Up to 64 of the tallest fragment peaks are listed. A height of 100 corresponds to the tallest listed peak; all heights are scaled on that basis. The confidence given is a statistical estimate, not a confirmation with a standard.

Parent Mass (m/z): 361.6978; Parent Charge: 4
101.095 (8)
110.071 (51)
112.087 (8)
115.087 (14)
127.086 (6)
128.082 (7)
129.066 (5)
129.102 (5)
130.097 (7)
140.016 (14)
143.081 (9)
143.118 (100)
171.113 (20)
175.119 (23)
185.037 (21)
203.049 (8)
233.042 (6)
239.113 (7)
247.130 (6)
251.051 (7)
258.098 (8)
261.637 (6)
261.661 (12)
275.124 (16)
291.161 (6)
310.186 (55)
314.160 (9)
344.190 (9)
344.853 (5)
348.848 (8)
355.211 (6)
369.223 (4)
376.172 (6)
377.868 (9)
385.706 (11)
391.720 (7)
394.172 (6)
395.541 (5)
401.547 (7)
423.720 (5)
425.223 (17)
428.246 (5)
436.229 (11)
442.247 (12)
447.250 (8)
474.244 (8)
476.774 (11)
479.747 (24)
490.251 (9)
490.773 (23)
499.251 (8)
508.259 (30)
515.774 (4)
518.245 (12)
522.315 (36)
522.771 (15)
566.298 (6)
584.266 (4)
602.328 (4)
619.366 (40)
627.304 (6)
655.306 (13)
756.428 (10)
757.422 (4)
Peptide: GLAATHHHPPLHR, probability 99%
Molecular formula: C64H98N24O15
Monoisotopic mass: 1442.7643 Da
Precursor error: -1.6 ppm
Bonds covered: 9 of 12
Protein match: Protein Jumonji (JARID2, Q92833)
Location: 282-294
Observed mass: 1442.762 Da
Ions assigned:
143.118: a2
310.186: y5(2+)
110.071: imm(H)
619.366: y5
522.315: y4
175.119: y1
171.113: b2
425.223: y11(3+)
275.124: int. HH
115.087: int. AA-28
261.661: y4(2+)
756.428: y6
143.081: int. AA
377.868: y9(3+)
344.190: y8(3+)
112.087: imm(R-17)
447.250: y7(2+)
401.547: y10(3+)
239.113: int. TH
376.172: int. THH
566.298: y9(2+)
247.130: int. HH-28
515.774: y8(2+)

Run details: Taxonomy: Homo sapiens. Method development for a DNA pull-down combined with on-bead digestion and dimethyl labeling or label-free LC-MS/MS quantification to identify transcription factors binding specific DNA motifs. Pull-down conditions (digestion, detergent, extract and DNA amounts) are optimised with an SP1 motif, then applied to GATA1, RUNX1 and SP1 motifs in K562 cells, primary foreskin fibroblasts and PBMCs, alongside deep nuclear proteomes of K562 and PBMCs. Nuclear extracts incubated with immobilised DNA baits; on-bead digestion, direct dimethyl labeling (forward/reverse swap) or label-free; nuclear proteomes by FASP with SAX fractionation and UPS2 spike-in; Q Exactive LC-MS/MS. Recorded for this sample: method: label-free. Peptides were produced with trypsin as the protease. Frag. method: HCD.